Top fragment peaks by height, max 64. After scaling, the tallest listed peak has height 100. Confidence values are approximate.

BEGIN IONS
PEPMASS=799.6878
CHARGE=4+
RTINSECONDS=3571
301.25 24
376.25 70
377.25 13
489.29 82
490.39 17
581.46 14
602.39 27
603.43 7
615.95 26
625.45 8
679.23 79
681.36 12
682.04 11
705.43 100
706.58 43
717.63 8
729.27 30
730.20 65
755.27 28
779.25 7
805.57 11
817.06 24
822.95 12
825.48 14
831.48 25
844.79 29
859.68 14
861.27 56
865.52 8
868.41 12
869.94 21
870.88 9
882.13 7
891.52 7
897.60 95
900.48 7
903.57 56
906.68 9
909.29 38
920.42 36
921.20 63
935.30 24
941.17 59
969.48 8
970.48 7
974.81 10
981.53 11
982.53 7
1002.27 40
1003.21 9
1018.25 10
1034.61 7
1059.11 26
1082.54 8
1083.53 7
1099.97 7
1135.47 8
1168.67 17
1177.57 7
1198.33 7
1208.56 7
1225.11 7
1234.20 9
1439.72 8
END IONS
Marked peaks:
  376.25 y1
  489.29 y2
  602.39 y3
  844.79 y13++
  909.29 y14++
  974.81 y15++
  1018.25 y16++
  1099.97 y17++
  301.25 b1
  705.43 b5
  581.46 b9++
  755.27 b12++
  805.57 b13++
  869.94 b14++
  920.42 b15++
  969.48 b16++
  1177.57 b20++
  825.48 y5-H2O
  377.25 y1 isotope
  490.39 y2 isotope
  603.43 y3 isotope
  706.58 b5 isotope
Call: [+229.1629]-APPPLPPVYSMETETPTAEDIQLLK[+229.1629]
Confidence: 99%
Other possibilities: none
Error: +1.0 ppm
Protein's organism: Homo sapiens
Measured neutral mass: 3194.722 Da

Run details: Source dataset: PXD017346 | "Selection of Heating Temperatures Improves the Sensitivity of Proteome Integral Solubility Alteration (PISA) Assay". Species: Homo sapiens. Sample conditions: material: cell line lysate. The digesting enzyme was trypsin. Note that the data were acquired on Orbitrap Fusion with CID fragmentation. Fragments were measured at unit resolution, so match them within 0.5 m/z.